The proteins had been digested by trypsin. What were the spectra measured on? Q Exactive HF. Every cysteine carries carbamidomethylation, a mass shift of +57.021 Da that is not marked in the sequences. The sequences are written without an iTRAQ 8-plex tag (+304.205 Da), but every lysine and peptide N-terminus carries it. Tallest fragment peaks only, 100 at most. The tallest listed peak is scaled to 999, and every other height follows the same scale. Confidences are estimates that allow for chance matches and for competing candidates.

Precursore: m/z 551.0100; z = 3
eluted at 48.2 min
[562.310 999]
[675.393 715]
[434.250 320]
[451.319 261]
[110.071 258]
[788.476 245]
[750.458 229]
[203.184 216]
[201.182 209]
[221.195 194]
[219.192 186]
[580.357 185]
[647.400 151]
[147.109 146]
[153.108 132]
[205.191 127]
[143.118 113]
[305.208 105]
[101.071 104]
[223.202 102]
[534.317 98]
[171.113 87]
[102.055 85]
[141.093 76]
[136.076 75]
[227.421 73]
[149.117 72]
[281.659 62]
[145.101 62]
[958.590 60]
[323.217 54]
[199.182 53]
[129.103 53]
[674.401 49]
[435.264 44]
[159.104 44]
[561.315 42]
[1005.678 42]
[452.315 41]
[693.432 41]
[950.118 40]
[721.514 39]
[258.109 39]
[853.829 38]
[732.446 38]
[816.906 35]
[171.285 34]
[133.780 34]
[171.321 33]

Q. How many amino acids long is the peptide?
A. A total of 9 residues.

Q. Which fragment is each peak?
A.
451.319 y1
580.357 y2
693.432 y3
750.458 y4
434.250 b1
562.310 b2
675.393 b3
788.476 b4
958.590 b6
732.446 y4-H2O
534.317 a2
647.400 a3
143.118 internal-IG-CO
171.113 internal-IG
101.071 Imm-Q
102.055 Imm-E
305.208 intact tag

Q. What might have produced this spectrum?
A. EQILIGLEK
Estimated confidence: 99%

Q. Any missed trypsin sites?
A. None present.

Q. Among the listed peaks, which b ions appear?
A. b1, b2, b3, b4 and b6.